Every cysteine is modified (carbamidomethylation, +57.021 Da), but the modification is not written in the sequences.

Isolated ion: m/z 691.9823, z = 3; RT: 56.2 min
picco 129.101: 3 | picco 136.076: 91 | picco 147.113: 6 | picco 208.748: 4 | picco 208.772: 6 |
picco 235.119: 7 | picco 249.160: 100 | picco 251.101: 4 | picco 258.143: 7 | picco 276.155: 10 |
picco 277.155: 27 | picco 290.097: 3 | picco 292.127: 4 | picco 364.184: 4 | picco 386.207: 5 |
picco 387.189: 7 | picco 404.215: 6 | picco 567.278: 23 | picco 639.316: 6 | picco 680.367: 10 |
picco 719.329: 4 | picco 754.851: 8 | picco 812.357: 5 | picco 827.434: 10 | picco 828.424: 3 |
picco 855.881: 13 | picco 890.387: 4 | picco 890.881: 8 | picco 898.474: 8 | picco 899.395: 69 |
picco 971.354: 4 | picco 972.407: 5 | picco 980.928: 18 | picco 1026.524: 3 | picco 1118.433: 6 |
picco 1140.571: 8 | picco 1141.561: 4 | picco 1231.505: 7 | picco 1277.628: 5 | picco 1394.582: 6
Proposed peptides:
  LYSSDACHNQAFIYQEK (prob. 0.99)
Modifications: only the fixed ones; Explained intensity: 92%; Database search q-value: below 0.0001; Neutral mass: 2072.925 Da
Identified fragments:
- 147.11: y1
- 276.16: y2
- 404.22: y3
- 567.28: y4
- 680.37: y5
- 827.43: y6
- 898.47: y7
- 1026.52: y8
- 1140.57: y9
- 1277.63: y10
- 639.32: y10^2+
- 719.33: y11^2+
- 754.85: y12^2+
- 812.36: y13^2+
- 855.88: y14^2+
- 899.40: y15^2+
- 980.93: y16^2+
- 277.16: b2
- 364.18: b3
- 1394.58: b12
- 129.10: y1-H2O
- 258.14: y2-H2O
- 386.21: y3-H2O
- 387.19: y3-NH3
- 890.39: y15-H2O^2+
- 972.41: y16-NH3^2+
- 890.88: b15-H2O^2+
- 249.16: a2
- 251.10: int. YS
- 290.10: int. SSD
- 292.13: int. YQ
- 136.08: immonium Y

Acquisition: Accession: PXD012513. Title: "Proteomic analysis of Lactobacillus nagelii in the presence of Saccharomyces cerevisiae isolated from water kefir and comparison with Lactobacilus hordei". Conditions of this sample: organism: Liquorilactobacillus hordei; strain: TMW 1.1822; material: whole culture cells; treatment: none (single culture); time: 10 hour; medium: water kefir medium. Proteins were subjected to digestion with trypsin. MS/MS on Q Exactive HF, fragmentation by HCD.